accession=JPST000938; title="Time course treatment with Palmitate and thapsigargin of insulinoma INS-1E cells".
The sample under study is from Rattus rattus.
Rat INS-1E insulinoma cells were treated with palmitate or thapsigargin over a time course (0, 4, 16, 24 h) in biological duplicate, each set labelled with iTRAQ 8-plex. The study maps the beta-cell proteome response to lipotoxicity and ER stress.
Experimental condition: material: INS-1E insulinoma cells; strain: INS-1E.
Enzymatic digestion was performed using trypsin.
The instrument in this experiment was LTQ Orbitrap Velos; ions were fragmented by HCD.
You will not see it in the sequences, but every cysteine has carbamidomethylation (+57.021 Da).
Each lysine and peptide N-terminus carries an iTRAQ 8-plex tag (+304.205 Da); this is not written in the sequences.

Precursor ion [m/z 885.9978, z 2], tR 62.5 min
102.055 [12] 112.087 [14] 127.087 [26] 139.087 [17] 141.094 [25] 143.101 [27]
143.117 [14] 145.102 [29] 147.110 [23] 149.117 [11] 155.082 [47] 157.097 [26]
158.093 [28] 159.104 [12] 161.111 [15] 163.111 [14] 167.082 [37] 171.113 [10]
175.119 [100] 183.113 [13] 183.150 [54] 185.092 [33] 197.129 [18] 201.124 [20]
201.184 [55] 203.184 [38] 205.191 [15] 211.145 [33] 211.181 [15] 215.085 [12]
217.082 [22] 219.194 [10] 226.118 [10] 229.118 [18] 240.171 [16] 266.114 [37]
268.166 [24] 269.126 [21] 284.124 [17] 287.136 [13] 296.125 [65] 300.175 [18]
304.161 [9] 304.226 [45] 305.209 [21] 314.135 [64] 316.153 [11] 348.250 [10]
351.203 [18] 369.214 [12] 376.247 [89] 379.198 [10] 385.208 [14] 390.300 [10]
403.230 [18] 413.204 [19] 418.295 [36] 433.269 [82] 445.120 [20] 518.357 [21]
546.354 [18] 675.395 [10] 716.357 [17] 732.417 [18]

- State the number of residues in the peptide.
  Length: 14 residues.

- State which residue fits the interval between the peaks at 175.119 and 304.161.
  The observed gap, 129.042, agrees with the residue mass of glutamate (E), 129.043.

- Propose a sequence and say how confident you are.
  - AGIEGPLLPSEVER, probability 99%

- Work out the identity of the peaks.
  175.119 is y1, 304.161 is y2, 403.230 is y3, 716.357 is y6, 376.247 is b1, 433.269 is b2, 546.354 is b3, 675.395 is b4, 732.417 is b5, 158.093 is y1-17, 287.136 is y2-17, 348.250 is a1, 518.357 is a3, 266.114 is internal EGP-18, 268.166 is internal GPL, 284.124 is internal EGP, 296.125 is internal PSE-18, 314.135 is internal PSE, 316.153 is internal SEV, 413.204 is internal PSEV, 102.055 is E immonium, 112.087 is R-17 immonium, 305.209 is intact tag

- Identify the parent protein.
  Protein SON (Son, F1MAQ7, Rattus norvegicus), residues 1770 to 1783.